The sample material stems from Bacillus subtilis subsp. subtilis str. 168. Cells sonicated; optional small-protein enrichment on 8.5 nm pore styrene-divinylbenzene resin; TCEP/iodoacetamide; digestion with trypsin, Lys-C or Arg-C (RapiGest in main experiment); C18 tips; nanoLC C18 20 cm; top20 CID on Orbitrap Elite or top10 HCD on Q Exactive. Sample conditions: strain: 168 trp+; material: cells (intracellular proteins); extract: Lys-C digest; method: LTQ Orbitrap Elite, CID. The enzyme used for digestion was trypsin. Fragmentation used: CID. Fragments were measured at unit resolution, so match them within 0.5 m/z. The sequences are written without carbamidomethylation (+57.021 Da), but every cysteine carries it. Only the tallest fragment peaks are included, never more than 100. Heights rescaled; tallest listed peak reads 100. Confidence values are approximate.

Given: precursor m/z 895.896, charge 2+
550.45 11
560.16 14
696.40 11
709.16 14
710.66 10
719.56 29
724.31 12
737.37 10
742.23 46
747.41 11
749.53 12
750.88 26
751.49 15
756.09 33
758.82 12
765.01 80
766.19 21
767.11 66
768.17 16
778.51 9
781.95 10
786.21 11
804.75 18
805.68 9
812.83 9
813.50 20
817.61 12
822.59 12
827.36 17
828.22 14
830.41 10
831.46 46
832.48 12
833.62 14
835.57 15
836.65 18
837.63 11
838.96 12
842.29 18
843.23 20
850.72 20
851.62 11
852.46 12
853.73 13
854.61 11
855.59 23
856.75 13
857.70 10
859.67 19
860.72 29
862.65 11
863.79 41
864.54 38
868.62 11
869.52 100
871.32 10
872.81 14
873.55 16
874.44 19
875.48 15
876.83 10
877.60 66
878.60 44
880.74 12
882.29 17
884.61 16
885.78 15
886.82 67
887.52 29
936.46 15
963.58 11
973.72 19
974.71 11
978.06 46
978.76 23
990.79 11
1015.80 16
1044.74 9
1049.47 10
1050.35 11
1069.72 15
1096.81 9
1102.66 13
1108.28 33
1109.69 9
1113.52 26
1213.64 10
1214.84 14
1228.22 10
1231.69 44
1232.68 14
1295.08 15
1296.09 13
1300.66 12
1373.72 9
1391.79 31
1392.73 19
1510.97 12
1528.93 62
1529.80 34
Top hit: EEVRVEICSECHPF (confidence 0.99)
Chemical formula: C75H115N21O26S2; Cleavages seen: 8 of 13; Protein match: Large ribosomal subunit protein bL31 (rpmE, Q03223); Residues: 29-42; Protein's organism: Bacillus subtilis; Precursor neutral mass: 1789.777 Da; Order not shown by the fragments: V3-E6, C8-S9, P13-F14
Identified fragments:
- y4, 560.16
- b6, 742.23
- b12(2+), 765.01
- y12(2+), 767.11
- y13(2+), 831.46
- b7, 855.59
- b7 M+1, 856.75
- p-H2O(2+), 886.82
- y7, 936.46
- y8, 1049.47
- b9, 1102.66
- b10-H2O, 1213.64
- b10, 1231.69
- b10 M+1, 1232.68
- b11-H2O, 1373.72
- b11, 1391.79
- b11 M+1, 1392.73
- b12, 1528.93
- b12 M+1, 1529.80